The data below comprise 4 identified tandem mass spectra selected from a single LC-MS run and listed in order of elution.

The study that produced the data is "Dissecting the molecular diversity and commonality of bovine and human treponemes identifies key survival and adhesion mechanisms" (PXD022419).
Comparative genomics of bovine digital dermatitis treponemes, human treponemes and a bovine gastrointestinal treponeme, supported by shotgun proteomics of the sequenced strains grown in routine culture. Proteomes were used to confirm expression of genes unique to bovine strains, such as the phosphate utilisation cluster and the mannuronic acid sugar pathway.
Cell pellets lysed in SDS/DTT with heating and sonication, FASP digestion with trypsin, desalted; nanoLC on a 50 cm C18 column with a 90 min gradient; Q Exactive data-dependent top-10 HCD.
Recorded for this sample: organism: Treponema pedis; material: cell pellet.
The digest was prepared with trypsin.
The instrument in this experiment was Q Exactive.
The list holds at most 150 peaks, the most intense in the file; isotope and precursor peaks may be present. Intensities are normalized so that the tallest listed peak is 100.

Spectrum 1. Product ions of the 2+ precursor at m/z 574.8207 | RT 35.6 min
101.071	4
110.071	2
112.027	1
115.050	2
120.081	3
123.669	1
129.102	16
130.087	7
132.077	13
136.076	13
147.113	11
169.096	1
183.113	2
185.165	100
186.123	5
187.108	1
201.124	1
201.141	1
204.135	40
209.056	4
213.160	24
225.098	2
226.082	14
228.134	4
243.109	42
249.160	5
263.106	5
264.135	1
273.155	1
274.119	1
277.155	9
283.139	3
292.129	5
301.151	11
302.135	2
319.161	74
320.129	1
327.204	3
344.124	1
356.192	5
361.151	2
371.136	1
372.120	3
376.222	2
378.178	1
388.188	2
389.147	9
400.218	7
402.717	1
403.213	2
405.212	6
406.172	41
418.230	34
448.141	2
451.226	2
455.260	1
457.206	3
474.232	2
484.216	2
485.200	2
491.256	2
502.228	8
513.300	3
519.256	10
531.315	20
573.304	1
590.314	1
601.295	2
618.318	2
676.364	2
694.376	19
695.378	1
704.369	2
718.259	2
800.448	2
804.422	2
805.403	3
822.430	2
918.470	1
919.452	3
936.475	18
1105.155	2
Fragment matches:
- 147.113: y1
- 204.135: y2
- 319.161: y3
- 418.230: y4
- 531.315: y5
- 694.376: y6
- 822.430: y7
- 936.475: y8
- 213.160: b2
- 327.204: b3
- 455.260: b4
- 618.318: b5
- 129.102: y1-H2O
- 130.087: y1-NH3
- 186.123: y2-H2O
- 187.108: y2-NH3
- 301.151: y3-H2O
- 302.135: y3-NH3
- 400.218: y4-H2O
- 805.403: y7-NH3
- 403.213: y7-NH3^2+
- 919.452: y8-NH3
- 601.295: b5-NH3
- 185.165: a2
- 228.134: internal IN
- 243.109: internal NQ
- 249.160: internal YL-CO
- 264.135: internal QY-CO
- 277.155: internal YL
- 292.129: internal QY
- 356.192: internal INQ
- 376.222: internal YLV
- 405.212: internal QYL
- 406.172: internal NQY
- 519.256: internal INQY
- 101.071: imm(Q)
- 136.076: imm(Y)
- 695.378: y6 iso1
Interpretation: VINQYLVN(deam)GK
Confidence: 99%
Alternatives: nothing close
Calculated mass: 1147.6237 Da
Precursor mass error: +2.7 ppm
Backbone bonds with an ion: 8 of 9
Protein: Peptidase M16 domain-containing protein (TPE_0594, S5ZSN0)

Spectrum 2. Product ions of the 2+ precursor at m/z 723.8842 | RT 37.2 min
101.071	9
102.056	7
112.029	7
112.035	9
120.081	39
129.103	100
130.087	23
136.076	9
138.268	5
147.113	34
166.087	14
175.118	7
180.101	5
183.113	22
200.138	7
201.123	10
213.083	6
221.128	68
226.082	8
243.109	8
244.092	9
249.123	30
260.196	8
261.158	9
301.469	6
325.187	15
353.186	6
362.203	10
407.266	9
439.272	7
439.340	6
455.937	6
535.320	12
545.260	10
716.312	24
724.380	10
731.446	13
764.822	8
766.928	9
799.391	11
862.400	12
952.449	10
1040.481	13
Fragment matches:
- 147.113: y1
- 260.196: y2
- 407.266: y3
- 535.320: y4
- 731.446: y6
- 200.138: b2
- 545.260: b5
- 716.312: b7
- 1040.481: b10
- 129.103: y1-H2O
- 130.087: y1-NH3
- 183.113: b2-NH3
- 325.187: internal PVQ
- 101.071: imm(Q)
- 102.056: imm(E)
- 120.081: imm(F)
Interpretation: KAETN(deam)GNPVQFLK
Confidence: 85%
Alternatives: KAETNGN(deam)PVQFLK (prob. 5%)
The doubt is over which residue is modified.
Calculated mass: 1445.7514 Da
Precursor mass error: +1.7 ppm
Backbone bonds with an ion: 7 of 12
Protein: Nucleoside transporter/FeoB GTPase Gate domain-containing protein (TPE_2781, S6A2C5)

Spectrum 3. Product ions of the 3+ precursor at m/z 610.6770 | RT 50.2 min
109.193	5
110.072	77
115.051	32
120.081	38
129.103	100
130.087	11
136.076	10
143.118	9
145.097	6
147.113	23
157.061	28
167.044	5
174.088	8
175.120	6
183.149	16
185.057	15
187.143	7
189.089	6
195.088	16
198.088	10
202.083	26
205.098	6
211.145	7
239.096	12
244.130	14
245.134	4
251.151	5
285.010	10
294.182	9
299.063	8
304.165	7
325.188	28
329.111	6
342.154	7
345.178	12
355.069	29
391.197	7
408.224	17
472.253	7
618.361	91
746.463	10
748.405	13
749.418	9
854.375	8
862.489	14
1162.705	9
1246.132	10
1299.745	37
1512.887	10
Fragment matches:
- 147.113: y1
- 294.182: y2
- 408.224: y3
- 618.361: y5
- 746.463: y6
- 1162.705: y10
- 1299.745: y11
- 202.083: b2
- 129.103: y1-H2O
- 130.087: y1-NH3
- 391.197: y3-NH3
- 862.489: y16-H2O^2+
- 185.057: b2-NH3
- 329.111: b4-NH3
- 854.375: b9-NH3
- 174.088: a2
- 183.149: internal PL-CO
- 195.088: internal HG
- 205.098: internal GF
- 211.145: internal PL
- 251.151: internal LH
- 304.165: internal GFV
- 325.188: internal PLN
- 342.154: internal HGF
- 472.253: internal PLNF
- 110.072: imm(H)
- 120.081: imm(F)
Interpretation: SNGSALHGFVLKPLNFK isolated at M+1
Confidence: 99%
Alternatives: nothing close
Calculated mass: 1827.9996 Da
Backbone bonds with an ion: 8 of 16
Protein: Peptidase S9 prolyl oligopeptidase (TPE_0725, S6A342)

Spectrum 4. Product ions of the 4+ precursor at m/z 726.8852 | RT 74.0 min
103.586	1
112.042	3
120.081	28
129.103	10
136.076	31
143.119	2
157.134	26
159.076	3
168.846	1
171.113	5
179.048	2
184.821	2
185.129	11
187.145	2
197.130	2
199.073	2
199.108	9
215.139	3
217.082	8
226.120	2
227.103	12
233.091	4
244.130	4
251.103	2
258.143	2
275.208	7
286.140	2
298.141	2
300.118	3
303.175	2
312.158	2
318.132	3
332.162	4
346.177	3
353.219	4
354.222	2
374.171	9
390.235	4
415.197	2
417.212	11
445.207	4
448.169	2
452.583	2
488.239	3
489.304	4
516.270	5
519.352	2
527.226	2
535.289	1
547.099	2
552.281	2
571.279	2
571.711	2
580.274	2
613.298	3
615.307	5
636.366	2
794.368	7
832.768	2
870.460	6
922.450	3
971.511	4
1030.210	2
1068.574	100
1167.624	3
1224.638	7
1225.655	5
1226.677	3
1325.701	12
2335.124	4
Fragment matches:
- 275.208: y2
- 390.235: y3
- 489.304: y4
- 636.366: y5
- 870.460: y7
- 971.511: y8
- 1068.574: y9
- 1167.624: y10
- 1224.638: y11
- 1325.701: y12
- 552.281: y15^3+
- 185.129: b2
- 129.103: y1-H2O
- 417.212: b4-H2O
- 516.270: b5-H2O
- 157.134: a2
- 159.076: internal TG
- 171.113: internal AV
- 187.145: internal TL-CO
- 199.108: internal PT
- 215.139: internal TL
- 217.082: internal TD
- 227.103: internal PE
- 233.091: internal YS-H2O
- 251.103: internal YS
- 258.143: internal TGV
- 286.140: internal PTS
- 374.171: internal PEF
- 445.207: internal PEFA
- 580.274: internal PTSFF
- 615.307: internal PEFAAV
- 120.081: imm(F)
- 136.076: imm(Y)
Interpretation: ALYSVPEFAAVTDTLTGVPTSFFVDKK isolated at M+1
Confidence: 90%
Alternatives: nothing close
Calculated mass: 2902.5004 Da
Backbone bonds with an ion: 12 of 26
Protein: Thioredoxin (TPE_1980, S6A8U8)